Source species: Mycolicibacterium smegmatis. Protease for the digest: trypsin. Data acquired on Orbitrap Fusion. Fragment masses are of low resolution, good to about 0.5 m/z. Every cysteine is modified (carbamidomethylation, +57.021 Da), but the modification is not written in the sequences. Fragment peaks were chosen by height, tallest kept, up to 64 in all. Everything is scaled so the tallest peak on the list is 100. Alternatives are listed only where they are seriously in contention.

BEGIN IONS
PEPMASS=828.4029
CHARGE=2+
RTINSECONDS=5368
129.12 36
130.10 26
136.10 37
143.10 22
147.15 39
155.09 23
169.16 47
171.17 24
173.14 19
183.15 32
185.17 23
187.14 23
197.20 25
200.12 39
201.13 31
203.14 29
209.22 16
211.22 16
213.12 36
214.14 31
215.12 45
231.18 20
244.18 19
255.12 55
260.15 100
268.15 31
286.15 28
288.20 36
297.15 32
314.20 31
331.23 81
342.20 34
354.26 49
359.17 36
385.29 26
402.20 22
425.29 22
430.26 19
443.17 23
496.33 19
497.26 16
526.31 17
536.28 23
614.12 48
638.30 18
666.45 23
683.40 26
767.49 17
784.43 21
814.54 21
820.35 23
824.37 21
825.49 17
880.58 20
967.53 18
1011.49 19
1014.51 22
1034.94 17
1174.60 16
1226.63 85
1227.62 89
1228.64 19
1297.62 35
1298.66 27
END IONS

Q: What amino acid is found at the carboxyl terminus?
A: K (lysine).

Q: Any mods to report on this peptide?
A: No modifications to list.

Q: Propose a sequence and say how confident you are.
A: AGMVAPDETTFEFLK
Assignment confidence: 99%
Next best: none close

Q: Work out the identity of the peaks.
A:
129.12 → b2
147.15 → y1
260.15 → b3 or y2
331.23 → a4
359.17 → b4
402.20 → a5
430.26 → b5
443.17 → y7++
536.28 → y4
614.12 → y10++
666.45 → y5-NH3
683.40 → y5
767.49 → y6-NH3
784.43 → y6
1014.51 → y8
1226.63 → y10
1297.62 → y11
1298.66 → y11 13C